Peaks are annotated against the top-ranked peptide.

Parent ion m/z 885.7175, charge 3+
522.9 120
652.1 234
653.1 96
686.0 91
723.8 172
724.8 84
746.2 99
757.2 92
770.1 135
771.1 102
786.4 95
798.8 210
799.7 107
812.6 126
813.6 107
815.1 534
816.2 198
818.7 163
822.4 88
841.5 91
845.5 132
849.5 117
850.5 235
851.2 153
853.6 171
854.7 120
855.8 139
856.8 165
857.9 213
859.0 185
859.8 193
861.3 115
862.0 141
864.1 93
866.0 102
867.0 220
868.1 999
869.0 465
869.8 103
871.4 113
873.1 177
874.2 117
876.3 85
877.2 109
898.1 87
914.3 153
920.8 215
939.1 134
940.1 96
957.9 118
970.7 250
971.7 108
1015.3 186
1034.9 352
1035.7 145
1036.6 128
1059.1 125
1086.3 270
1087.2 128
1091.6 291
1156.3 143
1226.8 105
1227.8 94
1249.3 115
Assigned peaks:
* 786.4 = b15(2+)
* 798.8 = y14(2+)
* 815.1 = b16(2+)
* 920.8 = y16(2+)
* 970.7 = y17(2+)
* 1034.9 = y18(2+)
* 1091.6 = y19(2+)
* 1156.3 = y20(2+)
Top candidate: AMAAEIEVEDGPNDEGEM[+15.9949]FM[+15.9949]RPGK
Estimated confidence: 90%
Close rivals: none
Modified residues: oxidation on M18 and oxidation on M20 | Chemical formula: C109H171N29O42S3 | Precursor mass error: +0.3 ppm | Observed mass: 2654.131 Da

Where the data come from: The peptides come from proteins digested with trypsin. Precursors were fragmented using CID. Expect fragment mass errors of up to 0.5 m/z.